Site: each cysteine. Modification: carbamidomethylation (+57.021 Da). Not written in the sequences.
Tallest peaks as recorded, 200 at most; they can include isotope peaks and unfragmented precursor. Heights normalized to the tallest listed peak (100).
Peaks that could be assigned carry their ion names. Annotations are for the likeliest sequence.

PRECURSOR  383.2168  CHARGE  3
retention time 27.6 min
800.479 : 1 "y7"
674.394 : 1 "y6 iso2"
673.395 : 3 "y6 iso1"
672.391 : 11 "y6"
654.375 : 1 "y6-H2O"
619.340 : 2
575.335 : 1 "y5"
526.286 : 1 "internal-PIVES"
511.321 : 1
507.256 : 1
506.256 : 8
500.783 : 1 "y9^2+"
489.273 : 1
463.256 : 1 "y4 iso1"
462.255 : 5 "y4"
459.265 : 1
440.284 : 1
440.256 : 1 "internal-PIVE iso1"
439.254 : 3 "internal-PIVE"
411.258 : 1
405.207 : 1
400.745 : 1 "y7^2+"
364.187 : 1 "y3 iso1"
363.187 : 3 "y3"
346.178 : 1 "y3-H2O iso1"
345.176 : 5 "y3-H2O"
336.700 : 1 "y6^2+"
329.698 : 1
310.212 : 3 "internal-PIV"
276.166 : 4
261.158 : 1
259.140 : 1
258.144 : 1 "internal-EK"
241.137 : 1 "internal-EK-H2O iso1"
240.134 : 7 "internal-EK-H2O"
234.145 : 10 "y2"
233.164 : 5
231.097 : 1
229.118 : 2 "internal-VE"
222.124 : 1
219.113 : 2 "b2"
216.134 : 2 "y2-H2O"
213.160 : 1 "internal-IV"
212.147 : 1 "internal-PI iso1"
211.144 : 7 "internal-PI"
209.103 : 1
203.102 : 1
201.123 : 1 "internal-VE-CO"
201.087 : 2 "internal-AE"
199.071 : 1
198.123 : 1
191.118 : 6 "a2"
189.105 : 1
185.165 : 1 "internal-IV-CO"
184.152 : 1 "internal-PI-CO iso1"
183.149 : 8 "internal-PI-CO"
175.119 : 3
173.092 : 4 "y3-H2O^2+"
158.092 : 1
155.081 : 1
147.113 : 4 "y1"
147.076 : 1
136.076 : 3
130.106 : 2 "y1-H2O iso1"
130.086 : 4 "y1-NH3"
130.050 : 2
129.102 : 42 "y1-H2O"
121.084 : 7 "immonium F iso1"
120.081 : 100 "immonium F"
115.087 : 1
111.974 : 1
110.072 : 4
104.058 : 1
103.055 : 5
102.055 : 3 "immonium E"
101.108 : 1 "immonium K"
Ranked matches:
1. FAEKPIVESK, secure
Mods: none
Theoretical neutral mass: 1146.6285 Da
Mass error: +0.1 ppm
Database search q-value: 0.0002
Observed mass: 1146.629 Da

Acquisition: Organism: Synechococcus elongatus PCC 7942 = FACHB-805. Recorded for this sample: strain: PCC 7942; material: isolated thylakoid membranes; genotype: wild type; medium: BG11; treatment: growth light (40 µmol photons m-2 s-1); time: 14 days. Digested with trypsin. Acquired on Q Exactive.